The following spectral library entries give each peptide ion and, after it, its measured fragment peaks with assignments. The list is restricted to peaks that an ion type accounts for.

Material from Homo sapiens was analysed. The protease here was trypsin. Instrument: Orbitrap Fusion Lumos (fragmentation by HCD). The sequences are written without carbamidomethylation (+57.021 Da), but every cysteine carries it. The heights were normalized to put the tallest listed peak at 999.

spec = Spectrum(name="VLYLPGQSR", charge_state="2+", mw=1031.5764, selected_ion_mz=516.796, mz_values=[101.072, 136.076, 175.120, 185.165, 213.160, 249.160, 277.155, 376.223, 544.285, 657.369, 820.432, 933.516], intensity_values=[41, 445, 63, 999, 421, 225, 118, 76, 443, 263, 732, 18], ion=["Q immonium", "Y immonium", "y1", "a2", "b2", "int(LY-CO)", "int(LY)", "b3", "y5", "y6", "y7", "y8"])
Confidence in the match: 99%